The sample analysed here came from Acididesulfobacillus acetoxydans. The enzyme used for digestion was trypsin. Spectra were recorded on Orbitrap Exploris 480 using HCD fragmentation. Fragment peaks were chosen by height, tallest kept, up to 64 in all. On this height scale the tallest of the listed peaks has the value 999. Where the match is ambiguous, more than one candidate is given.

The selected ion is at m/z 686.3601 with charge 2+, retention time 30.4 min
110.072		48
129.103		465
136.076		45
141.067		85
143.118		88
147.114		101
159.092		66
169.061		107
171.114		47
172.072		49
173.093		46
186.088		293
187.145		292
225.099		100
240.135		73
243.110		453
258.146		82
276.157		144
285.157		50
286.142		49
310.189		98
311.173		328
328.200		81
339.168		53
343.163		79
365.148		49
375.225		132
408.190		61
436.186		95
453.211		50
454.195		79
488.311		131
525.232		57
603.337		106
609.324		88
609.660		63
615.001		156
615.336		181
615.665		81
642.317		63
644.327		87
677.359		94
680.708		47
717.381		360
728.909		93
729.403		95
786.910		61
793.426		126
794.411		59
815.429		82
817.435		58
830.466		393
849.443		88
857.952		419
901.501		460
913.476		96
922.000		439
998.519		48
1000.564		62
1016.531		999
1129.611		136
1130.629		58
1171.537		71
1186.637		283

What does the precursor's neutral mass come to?
The m/z less the proton mass (1.00728), all multiplied by 2, is 1370.706 Da.

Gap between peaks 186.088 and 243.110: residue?
Taking the difference yields 57.022, in agreement with glycine (G), residue mass 57.021.

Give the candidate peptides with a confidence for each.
{"ANGLDALNDLVEK": "high, 99%"}

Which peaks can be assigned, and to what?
{"y(9)": 1016.531, "y(1)-H2O": 129.103, "y(8)": 901.501, "b(3)": 243.110, "y(7)": 830.466, "y(6)": 717.381, "b(2)": 186.088, "y(11)": 1186.637, "y(2)": 276.157, "y(10)": 1129.611, "y(3)": 375.225, "y(4)": 488.311, "b(2)-NH3": 169.061, "y(5)": 603.337, "y(1)": 147.114, "b(3)-H2O": 225.099, "parent-H2O++": 677.359, "internal-GL-CO": 143.118, "y(2)-H2O": 258.146, "internal-LND": 343.163, "b(5)-NH3": 454.195, "b(6)-NH3": 525.232, "b(4)-NH3": 339.168, "b(5)-H2O": 453.211, "internal-NGL": 285.157, "internal-NG": 172.072, "internal-GLD": 286.142, "y(9)-H2O": 998.519, "internal-GL": 171.114}

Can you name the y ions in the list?
y1, y2, y3, y4, y5, y6, y7, y8, y9, y10 and y11.